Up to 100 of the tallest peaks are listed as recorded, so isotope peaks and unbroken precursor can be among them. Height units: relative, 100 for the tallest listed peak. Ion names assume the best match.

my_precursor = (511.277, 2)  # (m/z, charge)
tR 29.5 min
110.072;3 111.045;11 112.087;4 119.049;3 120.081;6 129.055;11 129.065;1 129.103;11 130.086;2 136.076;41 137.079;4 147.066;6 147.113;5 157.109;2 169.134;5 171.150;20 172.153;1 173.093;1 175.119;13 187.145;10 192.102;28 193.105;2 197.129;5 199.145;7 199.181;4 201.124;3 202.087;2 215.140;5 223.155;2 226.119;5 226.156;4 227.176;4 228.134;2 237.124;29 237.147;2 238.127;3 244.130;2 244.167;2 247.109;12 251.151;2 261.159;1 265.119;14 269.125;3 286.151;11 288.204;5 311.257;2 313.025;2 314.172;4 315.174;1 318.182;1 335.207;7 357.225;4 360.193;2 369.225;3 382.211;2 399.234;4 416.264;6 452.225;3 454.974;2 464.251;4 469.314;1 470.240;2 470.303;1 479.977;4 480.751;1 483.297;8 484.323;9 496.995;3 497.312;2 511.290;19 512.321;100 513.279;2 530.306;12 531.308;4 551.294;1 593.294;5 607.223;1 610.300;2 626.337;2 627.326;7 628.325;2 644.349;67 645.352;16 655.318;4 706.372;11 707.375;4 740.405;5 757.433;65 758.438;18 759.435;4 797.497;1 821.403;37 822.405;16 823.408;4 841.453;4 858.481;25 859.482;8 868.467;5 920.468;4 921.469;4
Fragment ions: 175.12: y1, 288.20: y2, 416.26: y3, 530.31: y4, 644.35: y5, 757.43: y6, 858.48: y7, 265.12: b2, 157.11: y1-H2O, 399.23: y3-NH3, 513.28: y4-NH3, 627.33: y5-NH3, 740.41: y6-NH3, 841.45: y7-NH3, 247.11: b2-H2O, 360.19: b3-H2O, 237.12: a2, 187.15: internal-TI-CO, 197.13: internal-TI-H2O, 215.14: internal-TI, 228.13: internal-IN, 470.24: internal-INNQ, 112.09: imm. R-NH3, 136.08: imm. Y, 137.08: imm. Y+i, 238.13: a2+i, 531.31: y4+i, 628.33: y5-NH3+i, 645.35: y5+i, 758.44: y6+i, 759.44: y6+2i, 859.48: y7+i
Best candidate: YTINNQLR - 99%
Molecular formula: C44H72N14O14 | Calculated monoisotopic mass: 1020.5352 Da | Taxon: Homo sapiens | Measured neutral mass: 1020.539 Da

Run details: The sample analysed here came from Homo sapiens. Fragmentation method: HCD.